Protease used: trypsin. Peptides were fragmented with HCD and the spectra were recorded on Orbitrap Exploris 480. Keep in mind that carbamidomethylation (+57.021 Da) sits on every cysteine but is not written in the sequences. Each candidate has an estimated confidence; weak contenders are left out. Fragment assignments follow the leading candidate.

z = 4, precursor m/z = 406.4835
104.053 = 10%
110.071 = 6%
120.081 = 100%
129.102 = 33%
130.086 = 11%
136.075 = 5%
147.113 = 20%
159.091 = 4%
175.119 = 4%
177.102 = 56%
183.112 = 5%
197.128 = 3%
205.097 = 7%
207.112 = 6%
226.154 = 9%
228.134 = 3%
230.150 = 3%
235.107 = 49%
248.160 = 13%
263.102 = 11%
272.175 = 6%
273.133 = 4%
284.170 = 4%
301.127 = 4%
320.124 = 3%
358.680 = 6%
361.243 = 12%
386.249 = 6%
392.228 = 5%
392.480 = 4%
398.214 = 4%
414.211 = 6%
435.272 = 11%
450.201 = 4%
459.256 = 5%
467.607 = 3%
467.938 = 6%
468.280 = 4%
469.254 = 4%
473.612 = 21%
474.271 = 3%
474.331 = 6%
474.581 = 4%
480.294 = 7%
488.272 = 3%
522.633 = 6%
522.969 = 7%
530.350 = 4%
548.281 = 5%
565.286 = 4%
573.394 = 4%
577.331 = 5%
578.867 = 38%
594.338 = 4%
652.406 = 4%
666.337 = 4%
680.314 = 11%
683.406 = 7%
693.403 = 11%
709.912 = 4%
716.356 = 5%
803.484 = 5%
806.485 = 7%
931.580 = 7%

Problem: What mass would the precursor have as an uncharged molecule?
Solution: That works out to 1621.905 Da: (m/z − 1.00728) × 4.

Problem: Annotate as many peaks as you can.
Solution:
  120.08 immonium F
  177.10 a2
  235.11 internal FD-CO
  578.87 y10(2+)
  129.10 y1-H2O
  473.61 y12(3+)
  147.11 y1
  248.16 y2
  361.24 y3
  435.27 y11(3+)
  263.10 internal FD
  130.09 y1-NH3
  226.15 internal PK
  683.41 internal PKKTEV
  205.10 b2
  931.58 y8
  522.97 y13(3+) isotope
  522.63 y13(3+)
  474.33 y4
  386.25 y10(3+)
  803.48 y7
  459.26 b12(3+)
  392.23 y13(4+)
  392.48 y13(4+) isotope
  652.41 y11(2+)
  709.91 y12(2+)
  573.39 y5
  230.15 y2-H2O
  320.12 b3

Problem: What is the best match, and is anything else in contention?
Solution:
1. GFDFPKKTEVLLTK, probability 99%